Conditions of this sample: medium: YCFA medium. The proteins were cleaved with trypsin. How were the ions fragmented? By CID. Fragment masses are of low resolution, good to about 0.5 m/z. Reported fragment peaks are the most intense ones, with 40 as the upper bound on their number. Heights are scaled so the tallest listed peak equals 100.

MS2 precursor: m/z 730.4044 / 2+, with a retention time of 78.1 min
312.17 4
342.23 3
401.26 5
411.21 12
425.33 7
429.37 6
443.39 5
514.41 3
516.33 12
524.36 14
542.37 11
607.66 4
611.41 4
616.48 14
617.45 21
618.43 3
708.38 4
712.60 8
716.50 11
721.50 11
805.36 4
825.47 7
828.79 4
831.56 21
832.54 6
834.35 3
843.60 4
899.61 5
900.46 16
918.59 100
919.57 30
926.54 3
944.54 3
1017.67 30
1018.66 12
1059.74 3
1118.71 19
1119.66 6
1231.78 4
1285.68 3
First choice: IDLTVSDVTDLLR
ID confidence: very strong, 99%
Competing matches: -
PTMs: none
Cleavages seen: 10 of 12
Protein match: Aspartate--tRNA ligase (aspS, A0A1M6BWM7)
Protein positions: 295-307
Organism: Butyrivibrio fibrisolvens
Precursor neutral mass: 1458.794 Da
Residues the ladder does not order: I1-D2
Ions assigned:
y3	401.26
y4	516.33
y5	617.45
y6	716.50
y7	831.56
y8	918.59
y9	1017.67
y10	1118.71
y11	1231.78
y11(2+)	616.48
b3	342.23
b4	443.39
b5	542.37
b8	843.60
b9	944.54
b10	1059.74
b12	1285.68
b4-H2O	425.33
b5-H2O	524.36
b6-H2O	611.41
b8-H2O	825.47
b9-H2O	926.54
a5	514.41
prec-H2O(2+)	721.50
y5+i	618.43
y7+i	832.54
y8+i	919.57
y9+i	1018.66
y10+i	1119.66